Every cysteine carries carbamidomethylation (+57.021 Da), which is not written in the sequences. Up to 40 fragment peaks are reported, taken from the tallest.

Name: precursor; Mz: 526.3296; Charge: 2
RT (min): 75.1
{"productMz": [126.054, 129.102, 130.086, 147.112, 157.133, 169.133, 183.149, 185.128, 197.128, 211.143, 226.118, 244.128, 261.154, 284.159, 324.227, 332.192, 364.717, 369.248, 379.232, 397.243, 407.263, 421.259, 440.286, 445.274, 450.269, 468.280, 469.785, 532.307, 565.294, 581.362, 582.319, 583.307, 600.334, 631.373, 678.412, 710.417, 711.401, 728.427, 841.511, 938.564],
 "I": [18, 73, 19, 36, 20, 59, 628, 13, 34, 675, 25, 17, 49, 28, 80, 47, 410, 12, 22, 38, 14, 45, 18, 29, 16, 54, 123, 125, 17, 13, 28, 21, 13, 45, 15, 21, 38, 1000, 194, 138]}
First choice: IPLPVSLANK
Assignment confidence: almost certain
Molecular formula: C49H86N12O13
Calculated monoisotopic mass: 1050.6437 Da
Error: +0.9 ppm
Backbone bonds with an ion: 9 of 9
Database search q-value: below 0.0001
Residues the ladder does not order: none
Peaks accounted for:
147.112,y1
261.154,y2
332.192,y3
445.274,y4
532.307,y5
631.373,y6
728.427,y7
364.717,y7²⁺
841.511,y8
421.259,y8²⁺
938.564,y9
469.785,y9²⁺
211.143,b2
324.227,b3
129.102,y1-H2O
130.086,y1-NH3
244.128,y2-NH3
710.417,y7-H2O
711.401,y7-NH3
183.149,a2
157.133,internal LA-CO
169.133,internal PV-CO
185.128,internal LA
197.128,internal PV
284.159,internal PVS
397.243,internal LPVS
407.263,internal PLPV
468.280,internal PVSLA
582.319,internal PVSLAN

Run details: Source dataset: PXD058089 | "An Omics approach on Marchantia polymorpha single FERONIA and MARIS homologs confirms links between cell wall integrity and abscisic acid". Derived from Marchantia polymorpha. The sample: run type: fraction series; material: thallus with rhizoids; pooled conditions: Tak-1, Tak-2, Mpfer-1, Mpmri-1; extract: strong cation exchange fractionation; fraction: SCX fraction 8. Peptides were produced with trypsin as the protease. Spectra from Q Exactive Plus, fragmentation method HCD.